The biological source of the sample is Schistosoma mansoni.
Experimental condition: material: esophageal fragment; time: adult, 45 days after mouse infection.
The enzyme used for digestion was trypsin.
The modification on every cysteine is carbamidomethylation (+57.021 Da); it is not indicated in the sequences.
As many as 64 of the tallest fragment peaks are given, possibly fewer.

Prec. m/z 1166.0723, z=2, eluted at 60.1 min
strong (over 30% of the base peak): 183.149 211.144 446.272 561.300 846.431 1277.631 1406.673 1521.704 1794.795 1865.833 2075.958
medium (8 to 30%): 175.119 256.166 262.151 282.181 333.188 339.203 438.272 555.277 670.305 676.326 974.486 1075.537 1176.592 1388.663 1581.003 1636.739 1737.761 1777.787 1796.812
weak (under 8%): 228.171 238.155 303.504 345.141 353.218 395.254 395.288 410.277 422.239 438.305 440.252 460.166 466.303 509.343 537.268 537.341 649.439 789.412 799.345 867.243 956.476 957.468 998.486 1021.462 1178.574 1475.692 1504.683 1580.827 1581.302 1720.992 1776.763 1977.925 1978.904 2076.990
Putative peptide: GVVPLAGTDN(deam)ETTTQGLDDLASR
Est. probability: 0.99
Alternative assignments: none in contention
Mods: deamidation on N10 | Mass error: +2.7 ppm | Protein's organism: Schistosoma mansoni | Order not fixed by the main ion series: G1-V3, G7-T8
Explained peaks:
175.12	y1
183.15	int. PL-CO
211.14	int. PL
228.17	a3
238.16	b3-H2O
256.17	b3
262.15	y2
282.18	int. PLA
333.19	y3
339.20	int. PLAG
345.14	int. AGTD
353.22	b4
438.31	a5
440.25	int. PLAGT
446.27	y4
466.30	b5
509.34	a6
537.34	b6
555.28	int. PLAGTD
561.30	y5
676.33	y6
789.41	y7
846.43	y8
956.48	y9-H2O
957.47	y9-NH3
974.49	y9
1075.54	y10
1176.59	y11
1277.63	y12
1388.66	y13-H2O
1406.67	y13
1504.68	y14-NH3
1521.70	y14
1636.74	y15
1777.79	y17-NH3
1794.80	y17
1865.83	y18
1978.90	y19
2075.96	y20